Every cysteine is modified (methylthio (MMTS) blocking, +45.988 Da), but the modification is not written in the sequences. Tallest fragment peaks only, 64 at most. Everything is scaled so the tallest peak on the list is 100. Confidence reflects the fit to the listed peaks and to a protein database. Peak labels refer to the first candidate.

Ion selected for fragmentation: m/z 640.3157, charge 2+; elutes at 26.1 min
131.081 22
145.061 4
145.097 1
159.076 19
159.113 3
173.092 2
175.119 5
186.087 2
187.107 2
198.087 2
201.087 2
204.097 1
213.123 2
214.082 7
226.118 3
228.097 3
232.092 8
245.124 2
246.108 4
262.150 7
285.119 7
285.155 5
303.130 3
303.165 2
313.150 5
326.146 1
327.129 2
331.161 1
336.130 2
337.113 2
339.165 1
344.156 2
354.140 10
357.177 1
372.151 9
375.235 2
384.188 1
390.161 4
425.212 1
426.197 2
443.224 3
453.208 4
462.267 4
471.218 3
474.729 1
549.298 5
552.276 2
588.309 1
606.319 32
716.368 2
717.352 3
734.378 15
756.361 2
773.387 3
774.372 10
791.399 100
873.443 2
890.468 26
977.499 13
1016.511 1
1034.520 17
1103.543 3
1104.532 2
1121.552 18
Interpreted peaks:
- 175.119: y1 +R
- 262.150: y2 +S
- 375.235: y3 +I
- 462.267: y4 +S
- 549.298: y5 +S
- 606.319: y6 +G
- 734.378: y7 +Q
- 791.399: y8 +G
- 890.468: y9 +V
- 977.499: y10 +S
- 1034.520: y11 +G
- 1121.552: y12 +S
- 159.076: b2 +SA
- 246.108: b3 +S
- 303.130: b4 +G
- 390.161: b5 +S
- 245.124: y2-NH3
- 588.309: y6-H2O
- 716.368: y7-H2O
- 717.352: y7-NH3
- 773.387: y8-H2O
- 774.372: y8-NH3
- 873.443: y9-NH3
- 1016.511: y11-H2O
- 1103.543: y12-H2O
- 1104.532: y12-NH3
- 552.276: y12-H2O²⁺
- 228.097: b3-H2O
- 285.119: b4-H2O
- 372.151: b5-H2O
- 471.218: b6-H2O
- 131.081: a2
- 145.061: int SG
- 159.113: int SV-CO
- 186.087: int GQ
- 187.107: int SV
- 214.082: int SGS-H2O
- 232.092: int SGS
- 285.155: int VGQ
- 331.161: int SGSV
Peptide candidates:
1. SASGSVGQGSSISR, 99%
Molecular formula: C49H86N18O22
Explained intensity: 87%
Bonds covered: 12 of 13
Organism: Marchantia polymorpha
Precursor neutral mass: 1278.617 Da

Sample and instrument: In terms of species, the sample is from Marchantia polymorpha. Digested with trypsin. Spectra from Orbitrap Exploris 480, fragmentation method HCD.